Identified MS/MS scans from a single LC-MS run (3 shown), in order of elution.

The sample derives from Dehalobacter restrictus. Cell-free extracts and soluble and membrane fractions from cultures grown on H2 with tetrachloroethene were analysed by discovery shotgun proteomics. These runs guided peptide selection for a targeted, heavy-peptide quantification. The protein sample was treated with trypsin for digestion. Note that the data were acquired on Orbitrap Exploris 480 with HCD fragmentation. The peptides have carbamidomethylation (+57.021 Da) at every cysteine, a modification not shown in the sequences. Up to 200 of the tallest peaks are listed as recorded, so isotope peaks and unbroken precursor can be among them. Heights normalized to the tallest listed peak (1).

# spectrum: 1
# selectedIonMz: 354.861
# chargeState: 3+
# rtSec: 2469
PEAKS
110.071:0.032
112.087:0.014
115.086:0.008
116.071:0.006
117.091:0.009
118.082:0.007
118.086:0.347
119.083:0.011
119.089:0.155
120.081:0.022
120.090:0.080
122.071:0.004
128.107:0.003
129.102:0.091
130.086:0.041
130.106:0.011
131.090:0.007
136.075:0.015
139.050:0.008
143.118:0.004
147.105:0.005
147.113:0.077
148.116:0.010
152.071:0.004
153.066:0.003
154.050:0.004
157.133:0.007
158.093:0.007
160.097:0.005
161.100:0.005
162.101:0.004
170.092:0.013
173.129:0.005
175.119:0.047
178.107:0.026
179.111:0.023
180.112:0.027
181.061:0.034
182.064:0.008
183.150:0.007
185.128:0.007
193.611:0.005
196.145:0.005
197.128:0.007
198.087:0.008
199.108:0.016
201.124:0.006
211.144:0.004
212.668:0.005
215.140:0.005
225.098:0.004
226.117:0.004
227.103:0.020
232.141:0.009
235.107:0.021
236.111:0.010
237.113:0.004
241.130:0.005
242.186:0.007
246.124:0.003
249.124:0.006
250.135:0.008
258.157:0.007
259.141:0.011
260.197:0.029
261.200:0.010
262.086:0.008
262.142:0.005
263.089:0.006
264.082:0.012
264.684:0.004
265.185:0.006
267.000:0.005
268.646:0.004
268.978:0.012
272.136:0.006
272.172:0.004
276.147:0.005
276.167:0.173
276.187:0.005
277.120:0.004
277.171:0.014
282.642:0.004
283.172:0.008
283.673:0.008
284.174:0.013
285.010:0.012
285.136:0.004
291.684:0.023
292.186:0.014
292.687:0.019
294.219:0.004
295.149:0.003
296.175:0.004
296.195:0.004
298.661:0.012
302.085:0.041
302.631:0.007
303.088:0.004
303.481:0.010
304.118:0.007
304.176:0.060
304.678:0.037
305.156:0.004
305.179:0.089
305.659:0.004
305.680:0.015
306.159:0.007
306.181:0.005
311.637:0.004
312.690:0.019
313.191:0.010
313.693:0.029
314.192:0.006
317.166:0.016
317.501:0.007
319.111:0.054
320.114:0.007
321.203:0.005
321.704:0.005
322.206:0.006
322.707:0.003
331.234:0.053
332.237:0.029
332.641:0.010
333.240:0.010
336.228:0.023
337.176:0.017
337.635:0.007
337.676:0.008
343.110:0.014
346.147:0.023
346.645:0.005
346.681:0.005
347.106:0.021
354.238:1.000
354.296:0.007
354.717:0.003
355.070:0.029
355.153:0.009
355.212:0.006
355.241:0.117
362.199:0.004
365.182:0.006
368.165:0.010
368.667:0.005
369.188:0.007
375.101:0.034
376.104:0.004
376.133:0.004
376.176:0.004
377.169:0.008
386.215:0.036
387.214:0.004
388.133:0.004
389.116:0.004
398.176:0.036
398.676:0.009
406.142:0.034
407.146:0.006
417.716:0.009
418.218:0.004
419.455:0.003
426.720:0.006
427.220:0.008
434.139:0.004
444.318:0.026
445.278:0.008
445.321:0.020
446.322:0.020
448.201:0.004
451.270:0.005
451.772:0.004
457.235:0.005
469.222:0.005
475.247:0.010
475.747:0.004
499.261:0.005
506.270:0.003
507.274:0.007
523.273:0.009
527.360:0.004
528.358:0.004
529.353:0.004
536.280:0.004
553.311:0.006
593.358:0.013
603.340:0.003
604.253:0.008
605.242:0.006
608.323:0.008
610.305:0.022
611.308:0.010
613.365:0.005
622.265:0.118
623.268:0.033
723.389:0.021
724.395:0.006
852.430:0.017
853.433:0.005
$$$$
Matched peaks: y1+ at 175.119; y3+ at 386.215; y3++ at 193.611; y4+ at 523.273; y4++ at 262.142; y5+ at 610.305; y5++ at 305.659; y6+ at 723.389; y6++ at 362.199; y7+ at 852.430; y7++ at 426.720; y8++ at 475.247; y8+++ at 317.166; b2+ at 211.144; y1-NH3+ at 158.093; y2-NH3+ at 272.136; y3-NH3+ at 369.188; y7-H2O++ at 417.716; a2+ at 183.150; imm. H at 110.071; imm. R-NH3 at 112.087; y8+++ isotope at 317.501; y3+ isotope at 387.214; y7-H2O++ isotope at 418.218; y8++ isotope at 475.747; y5+ isotope at 611.308; y6+ isotope at 724.395; y7+ isotope at 853.433
Interpretation: IPELSHPNR
Certainty: high
Mods: none
Chemical formula: C46H75N15O14
Calculated monoisotopic mass: 1061.5618 Da
Bonds covered: 7 of 8

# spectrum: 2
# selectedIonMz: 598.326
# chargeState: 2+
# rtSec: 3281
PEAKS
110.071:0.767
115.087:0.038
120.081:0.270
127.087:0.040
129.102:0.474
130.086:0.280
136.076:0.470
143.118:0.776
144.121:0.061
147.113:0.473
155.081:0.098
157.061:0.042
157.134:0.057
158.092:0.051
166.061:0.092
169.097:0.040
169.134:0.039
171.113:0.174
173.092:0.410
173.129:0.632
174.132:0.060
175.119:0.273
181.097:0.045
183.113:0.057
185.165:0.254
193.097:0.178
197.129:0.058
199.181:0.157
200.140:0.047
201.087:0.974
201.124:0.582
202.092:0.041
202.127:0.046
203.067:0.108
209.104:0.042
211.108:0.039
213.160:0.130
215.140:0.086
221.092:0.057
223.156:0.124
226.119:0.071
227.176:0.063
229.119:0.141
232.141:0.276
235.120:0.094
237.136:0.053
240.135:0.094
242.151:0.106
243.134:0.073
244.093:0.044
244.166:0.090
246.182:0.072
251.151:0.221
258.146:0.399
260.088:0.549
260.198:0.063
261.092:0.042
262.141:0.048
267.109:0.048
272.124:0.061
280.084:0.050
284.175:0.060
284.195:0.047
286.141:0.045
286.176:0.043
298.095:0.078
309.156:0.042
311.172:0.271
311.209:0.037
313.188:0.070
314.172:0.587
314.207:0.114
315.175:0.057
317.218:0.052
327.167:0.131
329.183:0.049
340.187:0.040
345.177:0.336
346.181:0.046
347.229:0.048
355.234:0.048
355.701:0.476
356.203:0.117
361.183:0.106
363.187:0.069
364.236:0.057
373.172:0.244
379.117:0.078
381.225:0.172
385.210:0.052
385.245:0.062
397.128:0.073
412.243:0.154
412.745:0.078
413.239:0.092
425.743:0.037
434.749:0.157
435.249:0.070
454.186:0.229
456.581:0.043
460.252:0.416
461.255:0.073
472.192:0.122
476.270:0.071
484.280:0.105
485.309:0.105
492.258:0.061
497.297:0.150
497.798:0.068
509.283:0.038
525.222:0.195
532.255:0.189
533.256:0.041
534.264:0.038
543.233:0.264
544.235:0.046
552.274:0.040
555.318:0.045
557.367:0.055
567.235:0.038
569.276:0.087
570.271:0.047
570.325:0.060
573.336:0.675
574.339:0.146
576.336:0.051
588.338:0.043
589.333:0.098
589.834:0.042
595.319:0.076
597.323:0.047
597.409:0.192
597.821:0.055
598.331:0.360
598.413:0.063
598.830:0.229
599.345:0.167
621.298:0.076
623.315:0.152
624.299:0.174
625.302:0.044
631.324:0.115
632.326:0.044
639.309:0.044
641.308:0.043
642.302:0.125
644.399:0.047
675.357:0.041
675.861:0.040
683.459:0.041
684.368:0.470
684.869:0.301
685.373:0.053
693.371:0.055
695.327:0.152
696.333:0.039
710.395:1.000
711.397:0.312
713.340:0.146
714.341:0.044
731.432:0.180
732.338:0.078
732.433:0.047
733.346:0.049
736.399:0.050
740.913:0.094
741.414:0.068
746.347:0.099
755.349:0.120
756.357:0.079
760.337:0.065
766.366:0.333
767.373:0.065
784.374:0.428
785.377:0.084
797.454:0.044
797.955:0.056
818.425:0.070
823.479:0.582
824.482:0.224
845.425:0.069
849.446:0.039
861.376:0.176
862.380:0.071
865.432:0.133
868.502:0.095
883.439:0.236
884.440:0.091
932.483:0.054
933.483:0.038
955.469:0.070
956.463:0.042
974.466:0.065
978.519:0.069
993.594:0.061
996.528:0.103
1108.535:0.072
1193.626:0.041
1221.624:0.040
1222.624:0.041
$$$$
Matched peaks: y1+ at 175.119; y2+ at 232.141; y3+ at 361.183; y4+ at 460.252; y5+ at 573.336; y6+ at 710.395; y6++ at 355.701; y7+ at 823.479; y7++ at 412.243; y9++ at 497.297; b2+ at 203.067; b3+ at 260.088; b4+ at 373.172; b6+ at 623.315; b7+ at 736.399; y1-NH3+ at 158.092; y6-NH3+ at 693.371; a4+ at 345.177; a6+ at 595.319; internal-GII at 284.195; internal-DGI at 286.141; internal-IIH at 364.236; imm. H at 110.071; b3+ isotope at 261.092; a4+ isotope at 346.181; y6++ isotope at 356.203; y7++ isotope at 412.745; y4+ isotope at 461.255; y9++ isotope at 497.798; y5+ isotope at 574.339; y6+ isotope at 711.397; y7+ isotope at 824.482
Interpretation: SDGIIHIVEGR
Certainty: very high
Mods: none
Chemical formula: C51H86N16O17
Calculated monoisotopic mass: 1194.6357 Da
Bonds covered: 9 of 10
Looks chimeric with: GYIDDVPMER [z=2] - b2+ at 221.092; y4+ at 532.255; y5+ at 631.324; y6+ at 746.347; y7+ at 861.376; y8+ at 974.466

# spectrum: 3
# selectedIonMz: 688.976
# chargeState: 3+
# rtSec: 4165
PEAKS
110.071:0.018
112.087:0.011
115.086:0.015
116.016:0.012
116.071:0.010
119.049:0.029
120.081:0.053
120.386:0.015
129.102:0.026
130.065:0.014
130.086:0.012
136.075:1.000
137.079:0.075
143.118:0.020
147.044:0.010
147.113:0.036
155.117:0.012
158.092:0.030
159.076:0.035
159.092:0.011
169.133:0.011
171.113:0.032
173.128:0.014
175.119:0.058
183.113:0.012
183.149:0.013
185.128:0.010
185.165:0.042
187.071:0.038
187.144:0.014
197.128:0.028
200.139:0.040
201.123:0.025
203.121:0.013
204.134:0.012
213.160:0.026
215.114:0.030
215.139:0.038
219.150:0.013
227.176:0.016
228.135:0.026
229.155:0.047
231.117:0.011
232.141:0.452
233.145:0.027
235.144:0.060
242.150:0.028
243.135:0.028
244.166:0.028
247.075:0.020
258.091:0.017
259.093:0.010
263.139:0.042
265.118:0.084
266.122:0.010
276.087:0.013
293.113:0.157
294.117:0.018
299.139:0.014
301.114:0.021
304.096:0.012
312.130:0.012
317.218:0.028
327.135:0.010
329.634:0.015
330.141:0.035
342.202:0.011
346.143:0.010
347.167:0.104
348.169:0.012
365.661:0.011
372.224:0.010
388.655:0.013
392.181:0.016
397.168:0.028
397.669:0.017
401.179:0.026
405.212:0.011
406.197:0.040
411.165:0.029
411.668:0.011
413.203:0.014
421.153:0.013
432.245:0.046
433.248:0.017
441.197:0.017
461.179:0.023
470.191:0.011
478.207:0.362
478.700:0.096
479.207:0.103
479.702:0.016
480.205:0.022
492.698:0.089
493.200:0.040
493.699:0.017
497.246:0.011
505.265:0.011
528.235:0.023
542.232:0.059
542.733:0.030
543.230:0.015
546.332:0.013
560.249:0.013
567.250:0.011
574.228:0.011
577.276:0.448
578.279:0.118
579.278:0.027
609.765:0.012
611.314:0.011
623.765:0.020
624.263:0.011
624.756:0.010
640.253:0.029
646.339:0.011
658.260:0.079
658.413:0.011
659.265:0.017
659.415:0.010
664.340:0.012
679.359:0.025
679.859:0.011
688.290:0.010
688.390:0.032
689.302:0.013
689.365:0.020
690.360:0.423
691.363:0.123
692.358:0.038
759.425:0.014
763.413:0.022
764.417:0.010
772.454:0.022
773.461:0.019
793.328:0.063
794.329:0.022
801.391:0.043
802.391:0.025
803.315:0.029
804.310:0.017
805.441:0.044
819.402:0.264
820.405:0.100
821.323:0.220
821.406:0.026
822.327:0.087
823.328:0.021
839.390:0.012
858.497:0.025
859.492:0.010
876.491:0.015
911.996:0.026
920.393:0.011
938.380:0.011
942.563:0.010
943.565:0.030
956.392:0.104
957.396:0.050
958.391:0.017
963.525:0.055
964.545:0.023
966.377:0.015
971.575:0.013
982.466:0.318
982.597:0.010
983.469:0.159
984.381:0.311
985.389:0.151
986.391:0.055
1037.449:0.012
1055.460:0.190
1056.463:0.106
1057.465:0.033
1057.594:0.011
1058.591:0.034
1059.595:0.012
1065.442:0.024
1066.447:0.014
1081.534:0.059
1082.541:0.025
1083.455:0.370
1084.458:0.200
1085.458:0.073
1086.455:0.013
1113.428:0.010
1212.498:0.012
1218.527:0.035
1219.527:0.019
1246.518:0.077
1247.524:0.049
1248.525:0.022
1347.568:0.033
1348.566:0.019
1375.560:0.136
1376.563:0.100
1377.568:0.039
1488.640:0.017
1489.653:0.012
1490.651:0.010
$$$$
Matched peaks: y1+ at 175.119; y2+ at 232.141; y3+ at 347.167; y4+ at 478.207; y5+ at 577.276; y7+ at 819.402; y8+ at 982.466; y9+ at 1081.534; b3+ at 401.179; b5+ at 658.260; b5++ at 329.634; b6+ at 821.323; b6++ at 411.165; b7+ at 984.381; b7++ at 492.698; b8+ at 1083.455; b8++ at 542.232; b9+ at 1246.518; b9++ at 623.765; b10+ at 1375.560; b11+ at 1488.640; y1-NH3+ at 158.092; y2-NH3+ at 215.114; y3-NH3+ at 330.141; y4-NH3+ at 461.179; y5-NH3+ at 560.249; y7-H2O+ at 801.391; b5-H2O+ at 640.253; b6-H2O+ at 803.315; b7-H2O+ at 966.377; b8-H2O+ at 1065.442; a6+ at 793.328; a7+ at 956.392; a8+ at 1055.460; a9+ at 1218.527; a10+ at 1347.568; internal-LV-CO at 185.165; internal-VM-CO at 203.121; internal-LV at 213.160; internal-EL-CO at 215.139; internal-VM at 231.117; internal-YV-CO at 235.144; internal-EL at 243.135; internal-MD at 247.075; internal-PC at 258.091; internal-YV at 263.139; internal-YE-CO at 265.118; internal-YE at 293.113; internal-YY-CO at 299.139; internal-MDG at 304.096; internal-YY at 327.135; internal-ELV at 342.202; internal-VMD at 346.143; internal-VYE at 392.181; internal-YEL at 406.197; internal-PCY at 421.153; internal-VYEL at 505.265; imm. R-NH3 at 112.087; imm. Y at 136.075; imm. Y isotope at 137.079; y2+ isotope at 233.145; internal-YE-CO isotope at 266.122; internal-YE isotope at 294.117; y3+ isotope at 348.169; b6++ isotope at 411.668; y4+ isotope at 479.207; b7++ isotope at 493.200; b7++ 2nd isotope at 493.699; b8++ isotope at 542.733; b8++ 2nd isotope at 543.230; y5+ isotope at 578.279; y5+ 2nd isotope at 579.278; b9++ isotope at 624.263; b5+ isotope at 659.265; a6+ isotope at 794.329; y7-H2O+ isotope at 802.391; y7+ isotope at 820.405; y7+ 2nd isotope at 821.406; b6+ isotope at 822.327; b6+ 2nd isotope at 823.328; a7+ isotope at 957.396; a7+ 2nd isotope at 958.391; y8+ isotope at 983.469; b7+ isotope at 985.389; b7+ 2nd isotope at 986.391; a8+ isotope at 1056.463; a8+ 2nd isotope at 1057.465; b8-H2O+ isotope at 1066.447; y9+ isotope at 1082.541; b8+ isotope at 1084.458; b8+ 2nd isotope at 1085.458; b8+ 3rd isotope at 1086.455; a9+ isotope at 1219.527; b9+ isotope at 1247.524; b9+ 2nd isotope at 1248.525; a10+ isotope at 1348.566; b10+ isotope at 1376.563; b10+ 2nd isotope at 1377.568; b11+ isotope at 1489.653; b11+ 2nd isotope at 1490.651
Interpretation: EDRPCYYVYELVMDGR
Certainty: very high
Mods: only the fixed ones
Chemical formula: C90H133N23O29S2
Calculated monoisotopic mass: 2063.9081 Da
Bonds covered: 12 of 15